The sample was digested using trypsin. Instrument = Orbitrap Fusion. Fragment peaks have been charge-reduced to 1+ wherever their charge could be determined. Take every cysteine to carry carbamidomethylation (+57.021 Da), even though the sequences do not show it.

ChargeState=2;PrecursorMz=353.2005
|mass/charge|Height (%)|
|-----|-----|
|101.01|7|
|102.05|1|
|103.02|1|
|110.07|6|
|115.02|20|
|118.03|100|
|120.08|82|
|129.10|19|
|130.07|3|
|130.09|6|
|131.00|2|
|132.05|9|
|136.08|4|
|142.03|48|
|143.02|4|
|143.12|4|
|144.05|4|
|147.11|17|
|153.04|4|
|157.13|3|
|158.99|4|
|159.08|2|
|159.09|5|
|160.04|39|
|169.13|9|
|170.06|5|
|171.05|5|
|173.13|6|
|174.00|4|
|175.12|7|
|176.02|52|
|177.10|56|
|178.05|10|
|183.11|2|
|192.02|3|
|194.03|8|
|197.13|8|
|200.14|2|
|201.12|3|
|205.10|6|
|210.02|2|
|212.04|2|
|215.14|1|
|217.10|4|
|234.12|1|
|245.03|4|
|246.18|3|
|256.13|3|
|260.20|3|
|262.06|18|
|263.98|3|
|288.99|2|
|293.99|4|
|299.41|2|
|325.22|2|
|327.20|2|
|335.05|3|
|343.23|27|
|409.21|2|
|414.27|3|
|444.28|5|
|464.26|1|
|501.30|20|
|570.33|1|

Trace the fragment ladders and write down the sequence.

Precursor neutral mass is 704.386 Da (m/z 353.2005, charge state 2+).

y ladder (C-terminus first), start = water + proton (19.018):
y1 147.11: +128.09 = K
y2 246.18: +99.07 = V
y3 343.23: +97.05 = P
y4 414.27: +71.04 = A
y5 501.30: +87.03 = S
From the last y ion to the whole peptide (MH+): 204.09 = possibly F + G (order not shown)

Together the steps give <204.09>SAPVK, with each open stretch written as its mass.

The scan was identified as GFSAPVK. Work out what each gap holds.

204.09: GF, 204.090 by calculation
The peptide's calculated mass is 704.386 Da.

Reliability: 98%
Explained peaks: imm(F) = 120.08, a2 = 177.10, y3 = 343.23, y5 = 501.30, y1-H2O = 129.10, y1 = 147.11, b2 = 205.10, y1-NH3 = 130.09, y2 = 246.18, y4 = 414.27, internal SAP = 256.13, y3-H2O = 325.22